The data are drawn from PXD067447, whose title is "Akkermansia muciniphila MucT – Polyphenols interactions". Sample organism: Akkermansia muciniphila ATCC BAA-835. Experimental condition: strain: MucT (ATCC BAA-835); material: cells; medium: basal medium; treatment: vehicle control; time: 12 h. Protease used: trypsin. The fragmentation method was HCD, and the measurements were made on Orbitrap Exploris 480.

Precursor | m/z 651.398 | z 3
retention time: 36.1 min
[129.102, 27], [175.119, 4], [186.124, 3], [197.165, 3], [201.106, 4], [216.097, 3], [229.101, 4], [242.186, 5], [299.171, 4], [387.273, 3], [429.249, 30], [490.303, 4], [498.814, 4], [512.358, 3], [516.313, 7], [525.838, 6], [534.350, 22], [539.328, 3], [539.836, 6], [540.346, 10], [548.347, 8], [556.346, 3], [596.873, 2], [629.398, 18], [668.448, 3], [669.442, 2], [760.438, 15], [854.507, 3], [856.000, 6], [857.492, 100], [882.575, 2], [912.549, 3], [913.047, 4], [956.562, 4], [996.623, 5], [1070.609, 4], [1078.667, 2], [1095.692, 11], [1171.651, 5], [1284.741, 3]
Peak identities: 175.119 [y1]; 387.273 [y3]; 516.313 [y4]; 629.398 [y5]; 760.438 [y6]; 857.492 [y7]; 429.249 [y7²⁺]; 956.562 [y8]; 1070.609 [y9]; 1171.651 [y10]; 1284.741 [y11]; 856.000 [y15²⁺]; 912.549 [y16²⁺]; 242.186 [b2]; 540.346 [b5]; 668.448 [b6]; 882.575 [b8]; 996.623 [b9]; 498.814 [b9²⁺]; 1095.692 [b10]; 548.347 [b10²⁺]; 596.873 [b11²⁺]; 490.303 [b9-NH3²⁺]; 1078.667 [b10-NH3]; 539.836 [b10-NH3²⁺]; 512.358 [a5]; 201.106 [int PM-CO]; 216.097 [int TN]; 229.101 [int PM]; 299.171 [int IGQ]; 913.047 [y16²⁺ isotope]
Ranked matches:
* KIGQLKLTNVPMLEVLR (99%)
Modifications: none
Formula: C88H158N24O23S
Theoretical neutral mass: 1951.1652 Da
Intensity explained: 80%
Bonds covered: 13 of 16
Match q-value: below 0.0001
Taxon: Akkermansia muciniphila
Residues whose order the peaks leave open: G3-L5, V15-L16